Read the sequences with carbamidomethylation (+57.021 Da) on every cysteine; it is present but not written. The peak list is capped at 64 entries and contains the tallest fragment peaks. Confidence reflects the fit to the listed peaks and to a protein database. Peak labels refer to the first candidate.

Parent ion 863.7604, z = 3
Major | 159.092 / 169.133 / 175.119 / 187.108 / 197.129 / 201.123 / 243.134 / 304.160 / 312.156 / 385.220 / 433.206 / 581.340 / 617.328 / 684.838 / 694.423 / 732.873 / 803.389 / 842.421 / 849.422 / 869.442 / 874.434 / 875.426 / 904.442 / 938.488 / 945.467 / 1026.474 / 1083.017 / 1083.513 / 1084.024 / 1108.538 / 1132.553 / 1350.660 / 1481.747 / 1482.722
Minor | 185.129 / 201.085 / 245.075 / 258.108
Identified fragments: y1 (175.119); y2 (304.160); y3 (433.206); y5 (617.328); y7 (803.389); y8 (874.434); y9 (945.467); y10 (1108.538); b3 (385.220); b5 (581.340); b6 (694.423); b8 (938.488); b12(2+) (684.838); b13 (1481.747); b12-H2O (1350.660); b13-NH3(2+) (732.873); b15-H2O(2+) (849.422); int(PV-CO) (169.133); int(AI) (185.129); int(PV) (197.129); int(EA) (201.085); int(SL) (201.123); int(IE) (243.134); int(ED) (245.075); int(AGE) (258.108); int(DPV) (312.156)
Top hit: RIDPVIEDVEDSLYAAGEAIEER
Confidence: confident, 99%
Not ruled out: none
Modifications: none | Molecular formula: C111H177N29O42 | Calculated monoisotopic mass: 2588.2606 Da | Protein: DUF1523 domain-containing protein (SPO3320, Q5LN92) | Position in protein: 178-200 | Organism: Ruegeria pomeroyi | Order not fixed by the main ion series: R1-D3, P4-V5, E7-D8, V9-S12, G17-E18, A19-I20

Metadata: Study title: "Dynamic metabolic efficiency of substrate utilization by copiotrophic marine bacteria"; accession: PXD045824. Species listed for the study: Alteromonas macleodii and Ruegeria pomeroyi DSS-3. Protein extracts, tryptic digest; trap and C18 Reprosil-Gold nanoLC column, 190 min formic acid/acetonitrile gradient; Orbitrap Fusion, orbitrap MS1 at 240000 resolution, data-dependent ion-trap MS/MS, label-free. Experimental condition: strain: DSS-3; material: cells; medium: acetate. Proteolysis was carried out with trypsin. MS instrument: Orbitrap Fusion.